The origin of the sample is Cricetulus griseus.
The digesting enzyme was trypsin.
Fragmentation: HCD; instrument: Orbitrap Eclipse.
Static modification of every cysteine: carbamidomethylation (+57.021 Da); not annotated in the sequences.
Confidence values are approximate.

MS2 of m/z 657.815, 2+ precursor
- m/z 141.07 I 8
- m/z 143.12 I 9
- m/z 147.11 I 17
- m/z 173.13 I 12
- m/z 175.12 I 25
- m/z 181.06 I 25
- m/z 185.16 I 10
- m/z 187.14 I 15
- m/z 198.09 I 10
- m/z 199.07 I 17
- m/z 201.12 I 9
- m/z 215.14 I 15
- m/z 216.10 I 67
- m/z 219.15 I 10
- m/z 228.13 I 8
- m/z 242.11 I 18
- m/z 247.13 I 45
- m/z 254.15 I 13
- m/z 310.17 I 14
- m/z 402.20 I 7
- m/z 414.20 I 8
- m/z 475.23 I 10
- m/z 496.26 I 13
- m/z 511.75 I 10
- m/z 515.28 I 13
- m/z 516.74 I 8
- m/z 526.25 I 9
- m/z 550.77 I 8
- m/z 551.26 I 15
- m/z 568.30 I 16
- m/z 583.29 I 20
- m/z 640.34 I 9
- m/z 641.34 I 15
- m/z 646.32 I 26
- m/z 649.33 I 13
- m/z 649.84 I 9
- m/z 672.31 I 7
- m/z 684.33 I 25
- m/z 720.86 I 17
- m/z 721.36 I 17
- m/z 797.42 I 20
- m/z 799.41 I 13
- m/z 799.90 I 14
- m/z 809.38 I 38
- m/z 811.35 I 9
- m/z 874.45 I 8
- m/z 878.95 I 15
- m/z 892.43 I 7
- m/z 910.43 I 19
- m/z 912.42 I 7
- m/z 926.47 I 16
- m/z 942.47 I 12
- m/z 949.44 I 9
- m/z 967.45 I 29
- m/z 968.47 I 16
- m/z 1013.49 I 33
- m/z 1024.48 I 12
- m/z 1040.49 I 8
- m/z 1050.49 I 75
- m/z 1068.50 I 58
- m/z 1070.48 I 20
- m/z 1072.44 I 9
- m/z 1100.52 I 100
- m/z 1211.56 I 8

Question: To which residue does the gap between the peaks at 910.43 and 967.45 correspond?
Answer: Taking the difference yields 57.02, in agreement with glycine (G), residue mass 57.02.

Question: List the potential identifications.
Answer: {"KGTDIMYTGTID": "secure, 99%"}

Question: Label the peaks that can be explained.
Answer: {"y2": 247.13, "b4": 402.20, "b9-H2O++": 475.23, "b5": 515.28, "b6": 646.32, "b7": 809.38, "b8": 910.43, "b9-H2O": 949.44, "b9": 967.45, "b10-H2O": 1050.49, "b10": 1068.50}

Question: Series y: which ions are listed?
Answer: y2.